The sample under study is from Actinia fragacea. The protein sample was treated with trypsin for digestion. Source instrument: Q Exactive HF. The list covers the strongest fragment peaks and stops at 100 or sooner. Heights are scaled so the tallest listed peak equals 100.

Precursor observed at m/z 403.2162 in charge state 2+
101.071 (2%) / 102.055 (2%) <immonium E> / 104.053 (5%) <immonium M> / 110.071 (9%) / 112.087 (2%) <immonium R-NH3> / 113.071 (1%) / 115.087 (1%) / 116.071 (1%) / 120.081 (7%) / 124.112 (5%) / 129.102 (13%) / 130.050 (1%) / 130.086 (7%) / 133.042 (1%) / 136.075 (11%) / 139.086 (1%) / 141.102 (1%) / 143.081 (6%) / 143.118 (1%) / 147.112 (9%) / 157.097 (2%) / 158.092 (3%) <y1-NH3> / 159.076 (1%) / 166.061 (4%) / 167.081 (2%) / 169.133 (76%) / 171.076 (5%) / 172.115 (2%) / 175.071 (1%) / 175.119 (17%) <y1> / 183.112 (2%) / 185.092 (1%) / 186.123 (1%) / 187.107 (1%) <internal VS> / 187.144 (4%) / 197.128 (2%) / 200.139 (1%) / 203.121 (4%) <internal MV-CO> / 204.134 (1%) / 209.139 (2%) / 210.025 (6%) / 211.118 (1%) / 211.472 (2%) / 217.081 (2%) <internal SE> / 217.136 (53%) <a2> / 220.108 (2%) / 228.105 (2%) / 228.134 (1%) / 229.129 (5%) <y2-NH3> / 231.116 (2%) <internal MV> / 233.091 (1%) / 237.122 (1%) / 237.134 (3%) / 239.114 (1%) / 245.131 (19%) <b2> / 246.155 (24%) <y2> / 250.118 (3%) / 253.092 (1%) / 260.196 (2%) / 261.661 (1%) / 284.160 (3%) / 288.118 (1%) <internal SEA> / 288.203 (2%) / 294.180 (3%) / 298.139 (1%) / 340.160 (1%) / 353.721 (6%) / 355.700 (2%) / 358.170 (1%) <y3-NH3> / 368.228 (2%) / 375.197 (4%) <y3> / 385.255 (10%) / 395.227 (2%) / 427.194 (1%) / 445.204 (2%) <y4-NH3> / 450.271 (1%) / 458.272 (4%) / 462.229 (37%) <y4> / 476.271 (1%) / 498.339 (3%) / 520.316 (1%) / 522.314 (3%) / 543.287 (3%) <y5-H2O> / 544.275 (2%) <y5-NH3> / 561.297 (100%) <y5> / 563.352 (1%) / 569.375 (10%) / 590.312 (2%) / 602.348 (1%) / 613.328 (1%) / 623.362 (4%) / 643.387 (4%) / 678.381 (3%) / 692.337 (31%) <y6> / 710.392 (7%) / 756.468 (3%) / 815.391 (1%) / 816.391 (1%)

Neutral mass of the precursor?
By the relation M = (m/z − 1.00728) × 2, M is 804.418 Da.

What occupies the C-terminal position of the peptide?
That is arginine (R).

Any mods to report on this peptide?
None to report.

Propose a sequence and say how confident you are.
LMVSEAR
ID confidence: 0.99
Could also be: none